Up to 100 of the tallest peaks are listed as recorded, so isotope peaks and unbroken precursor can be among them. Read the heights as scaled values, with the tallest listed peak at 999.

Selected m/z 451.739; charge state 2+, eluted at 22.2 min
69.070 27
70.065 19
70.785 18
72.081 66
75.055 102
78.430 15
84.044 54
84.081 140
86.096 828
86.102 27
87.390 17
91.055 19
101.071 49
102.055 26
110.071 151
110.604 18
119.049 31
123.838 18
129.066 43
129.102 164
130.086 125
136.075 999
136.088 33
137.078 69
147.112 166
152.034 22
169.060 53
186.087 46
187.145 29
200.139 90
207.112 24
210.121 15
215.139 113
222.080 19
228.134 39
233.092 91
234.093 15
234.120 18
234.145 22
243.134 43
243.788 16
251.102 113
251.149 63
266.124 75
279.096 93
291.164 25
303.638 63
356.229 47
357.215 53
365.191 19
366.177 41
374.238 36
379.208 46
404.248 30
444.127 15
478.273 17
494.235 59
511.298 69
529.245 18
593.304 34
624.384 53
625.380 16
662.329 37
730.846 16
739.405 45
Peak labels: y1 +K (147.112), y3 +QV (374.238), y4 +H (511.298), y5 +L (624.384), y6 +D (739.405), b2 +YD (279.096), b4 +LH (529.245), y1-H2O (129.102), y1-NH3 (130.086), y3-H2O (356.229), y3-NH3 (357.215), a2 (251.102), int QV-CO (200.139), int QV (228.134), int LH (251.149), int HQ (266.124), int HQV (365.191), int DLH (366.177), int LHQ (379.208), int LHQV (478.273), int DLHQ (494.235), V immonium (72.081), Q-NH3 immonium (84.044), K-NH3 immonium (84.081), L/I immonium (86.096), Q immonium (101.071), H immonium (110.071), Y immonium (136.075), Y immonium isotope (137.078)
Rank 1: YDLHQVK, 99%
Modified residues: none; Formula: C41H63N11O12; Bond coverage: 5 of 6; Protein match: Myb-binding protein 1A (MYBBP1A, Q9BQG0); Location: 119-125; Protein's organism: Homo sapiens; Precursor neutral mass: 901.463 Da

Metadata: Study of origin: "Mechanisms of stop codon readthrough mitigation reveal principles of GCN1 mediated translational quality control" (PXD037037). Species listed for the study: Caenorhabditis elegans and Homo sapiens. The peptides result from digestion with trypsin. Mass spectrometer: Q Exactive HF. Fragmentation method: HCD.